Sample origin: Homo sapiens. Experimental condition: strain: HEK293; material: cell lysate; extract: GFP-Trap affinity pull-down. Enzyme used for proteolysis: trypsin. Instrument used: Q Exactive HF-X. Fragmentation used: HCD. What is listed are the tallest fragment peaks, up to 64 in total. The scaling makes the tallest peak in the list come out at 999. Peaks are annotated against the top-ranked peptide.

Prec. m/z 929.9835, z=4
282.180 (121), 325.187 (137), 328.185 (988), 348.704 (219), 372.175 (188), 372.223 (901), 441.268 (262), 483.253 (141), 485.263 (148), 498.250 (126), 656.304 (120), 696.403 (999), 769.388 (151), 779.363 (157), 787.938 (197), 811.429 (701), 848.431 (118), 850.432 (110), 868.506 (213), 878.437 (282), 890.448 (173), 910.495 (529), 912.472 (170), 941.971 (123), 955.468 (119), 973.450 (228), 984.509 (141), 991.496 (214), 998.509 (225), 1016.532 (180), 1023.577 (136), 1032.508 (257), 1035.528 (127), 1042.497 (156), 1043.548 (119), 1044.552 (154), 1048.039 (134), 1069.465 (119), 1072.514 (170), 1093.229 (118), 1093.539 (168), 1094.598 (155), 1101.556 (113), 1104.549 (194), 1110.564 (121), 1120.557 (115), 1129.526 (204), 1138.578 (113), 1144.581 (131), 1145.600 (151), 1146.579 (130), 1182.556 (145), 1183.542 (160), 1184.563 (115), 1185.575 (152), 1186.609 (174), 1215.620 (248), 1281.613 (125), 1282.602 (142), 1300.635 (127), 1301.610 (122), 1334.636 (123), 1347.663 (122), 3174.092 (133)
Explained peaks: 372.223: y3 +PQK | 696.403: y6 +PVQ | 348.704: y6²⁺ | 811.429: y7 +D | 910.495: y8 +V | 1023.577: y9 +I | 941.971: y17²⁺ | 998.509: y18²⁺ +I | 1048.039: y19²⁺ +V | 328.185: b3 +VEV | 441.268: b4 +L | 1215.620: b11 | 1347.663: b24²⁺ | 483.253: y4-NH3 | 1035.528: b10-NH3 | 282.180: int(LPA) | 325.187: int(PVQ) | 498.250: int(PALTD)
Rank 1: VEVLPALTDNYMYLVIDDETKEAAIVDPVQPQK, 0.90
Modifications: none | Intensity explained: 47% | Protein: Hydroxyacylglutathione hydrolase, mitochondrial (HAGH, Q16775) | Residues: 51-83 | Organism: Homo sapiens